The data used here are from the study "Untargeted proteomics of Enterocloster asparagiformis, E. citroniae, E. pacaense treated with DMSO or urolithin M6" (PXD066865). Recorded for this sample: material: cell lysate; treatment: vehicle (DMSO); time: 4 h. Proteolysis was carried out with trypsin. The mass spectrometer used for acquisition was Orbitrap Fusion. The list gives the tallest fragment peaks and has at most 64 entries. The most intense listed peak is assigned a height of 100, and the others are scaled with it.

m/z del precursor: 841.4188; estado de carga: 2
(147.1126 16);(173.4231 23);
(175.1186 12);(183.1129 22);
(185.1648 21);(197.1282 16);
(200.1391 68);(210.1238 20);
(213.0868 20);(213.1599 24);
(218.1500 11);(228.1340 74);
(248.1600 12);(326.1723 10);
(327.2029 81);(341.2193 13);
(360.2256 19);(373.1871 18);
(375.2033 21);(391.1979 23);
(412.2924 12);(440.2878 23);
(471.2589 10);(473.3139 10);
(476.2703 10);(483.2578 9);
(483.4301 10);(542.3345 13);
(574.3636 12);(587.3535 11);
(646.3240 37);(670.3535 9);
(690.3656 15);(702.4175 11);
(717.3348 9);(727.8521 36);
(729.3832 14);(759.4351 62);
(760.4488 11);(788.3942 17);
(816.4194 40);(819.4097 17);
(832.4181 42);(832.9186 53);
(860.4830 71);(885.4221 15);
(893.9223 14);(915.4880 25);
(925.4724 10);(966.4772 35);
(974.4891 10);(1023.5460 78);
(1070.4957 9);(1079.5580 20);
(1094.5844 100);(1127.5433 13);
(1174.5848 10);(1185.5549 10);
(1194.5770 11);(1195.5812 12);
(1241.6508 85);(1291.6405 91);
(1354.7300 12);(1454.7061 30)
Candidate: QVYPDLFEDVDITK
P(correct): 99%
Close rivals: -
Chemical formula: C77H116N16O26 | Matched intensity: 39% | Organism: Enterocloster citroniae | Observed mass: 1680.823 Da | Residues whose order the peaks leave open: Q1-V2, D9-V10, D11-I12
Interpreted peaks:
y1 147.1126
a2 200.1391
b2-H2O 210.1238
b2 228.1340
y2 248.1600
int PDL 326.1723
b3-H2O 373.1871
b3 391.1979
y4 476.2703
y11++ 646.3240
y6 690.3656
y12++ 727.8521
y7 819.4097
precursor-H2O++ 832.4181
precursor-H2O++ M+1 832.9186
y8 966.4772
y9 1079.5580
y10 1194.5770
y10 M+1 1195.5812
y11 1291.6405
y12 1454.7061
Probably co-isolated: VLNLFAYTGGATLAAAK [z=2] - b2 213.1599, y2 218.1500, b3 327.2029, y4 360.2256, b4 440.2878, b5 587.3535, y8 702.4175, y9 759.4351, y10 860.4830, y11 1023.5460, y12 1094.5844, y13 1241.6508, y14 1354.7300